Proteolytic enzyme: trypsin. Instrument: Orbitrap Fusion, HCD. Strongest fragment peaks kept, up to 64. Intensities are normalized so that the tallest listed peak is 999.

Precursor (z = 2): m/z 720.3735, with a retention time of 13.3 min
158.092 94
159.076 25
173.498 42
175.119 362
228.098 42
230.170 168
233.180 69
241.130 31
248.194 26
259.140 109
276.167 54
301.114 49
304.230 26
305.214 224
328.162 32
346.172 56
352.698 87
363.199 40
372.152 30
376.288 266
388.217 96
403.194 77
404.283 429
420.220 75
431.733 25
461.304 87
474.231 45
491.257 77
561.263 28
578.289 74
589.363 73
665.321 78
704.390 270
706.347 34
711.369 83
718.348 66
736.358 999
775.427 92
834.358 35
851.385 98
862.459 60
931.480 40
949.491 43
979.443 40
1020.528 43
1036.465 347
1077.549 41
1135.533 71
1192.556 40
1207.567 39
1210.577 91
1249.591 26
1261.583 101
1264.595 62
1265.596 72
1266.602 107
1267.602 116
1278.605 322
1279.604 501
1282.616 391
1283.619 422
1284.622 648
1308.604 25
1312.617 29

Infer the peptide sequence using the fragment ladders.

In neutral form, the 2+ precursor at m/z 720.3735 has a mass of 1438.732 Da.

Stepping through the y ions from the C-terminus, beginning from water plus a proton (19.018):
y1 175.119: +156.101 = R
y2 276.167: +101.048 = T
y3 363.199: +87.032 = S
y4 420.220: +57.021 = G
y5 491.257: +71.037 = A
y6 578.289: +87.032 = S
y7 665.321: +87.032 = S
y8 736.358: +71.037 = A
y9 851.385: +115.027 = D
y10 979.443: +128.058 = Q
y11 1036.465: +57.022 = G
From the last y ion to the intact peptide (MH+): 403.27 = V with the terminal +304.21

For the b series, read from the N-terminus and start from a proton (1.007):
b1 404.283: +403.276 = V with the terminal +304.21
b2 461.304: +57.021 = G
b3 589.363: +128.059 = Q
b4 704.390: +115.027 = D
b5 775.427: +71.037 = A
b6 862.459: +87.032 = S
b7 949.491: +87.032 = S
b8 1020.528: +71.037 = A
b9 1077.549: +57.021 = G
Gap from the last b ion to MH+ - H2O: 344.18 = an unassigned stretch

The assignment is (tmtpro)-VGQDASSAGSTR, and calculation gives its mass as 1438.734 Da.

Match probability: 99%
Peak annotations:
736.358: y8
404.283: b1
175.119: y1
1036.465: y11
704.390: b4
376.288: a1
305.214: cleaved tag
259.140: y2-NH3
851.385: y9
158.092: y1-NH3
775.427: b5
461.304: b2
711.369: p-H2O²⁺
665.321: y7
403.194: y4-NH3
491.257: y5
420.220: y4
578.289: y6
589.363: b3
718.348: y8-H2O
862.459: b6
346.172: y3-NH3
276.167: y2
301.114: internal-GQD
474.231: y5-NH3
1020.528: b8
949.491: b7
1077.549: b9
363.199: y3
931.480: b7-H2O
979.443: y10
834.358: y9-NH3
372.152: internal-GQDA
561.263: y6-NH3
159.076: internal-AS